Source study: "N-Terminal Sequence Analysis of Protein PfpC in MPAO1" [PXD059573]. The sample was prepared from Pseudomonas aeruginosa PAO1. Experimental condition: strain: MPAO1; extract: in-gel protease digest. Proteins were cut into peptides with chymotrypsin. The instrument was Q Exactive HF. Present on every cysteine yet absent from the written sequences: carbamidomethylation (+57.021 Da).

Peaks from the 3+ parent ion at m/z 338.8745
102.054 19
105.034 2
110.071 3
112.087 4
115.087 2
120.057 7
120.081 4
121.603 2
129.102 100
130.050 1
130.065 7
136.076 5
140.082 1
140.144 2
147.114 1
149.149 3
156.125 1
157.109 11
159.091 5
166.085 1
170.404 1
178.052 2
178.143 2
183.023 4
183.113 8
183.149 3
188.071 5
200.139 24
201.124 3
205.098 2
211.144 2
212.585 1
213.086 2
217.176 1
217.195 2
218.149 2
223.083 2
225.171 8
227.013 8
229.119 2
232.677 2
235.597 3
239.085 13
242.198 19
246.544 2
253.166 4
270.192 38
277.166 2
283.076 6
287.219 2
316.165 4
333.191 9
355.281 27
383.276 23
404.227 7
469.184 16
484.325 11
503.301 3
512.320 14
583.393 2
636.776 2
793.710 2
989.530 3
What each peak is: 102.054 is Imm-E, 112.087 is Imm-R-NH3, 159.091 is Imm-W, 205.098 is y1, 242.198 is a2, 253.166 is b2-NH3, 270.192 is b2, 316.165 is y2-NH3, 333.191 is y2, 355.281 is a3, 383.276 is b3, 404.227 is y3, 484.325 is a4, 503.301 is y4, 512.320 is b4
Match: RLIEVAKW [0.99]
Share of listed intensity explained: 39% | Bonds covered: 6 of 7 | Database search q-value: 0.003 | Protein's organism: Pseudomonas aeruginosa | Observed mass: 1013.602 Da | Peptide ends: one end was not made by the enzyme | Residues whose order the peaks leave open: R1-L2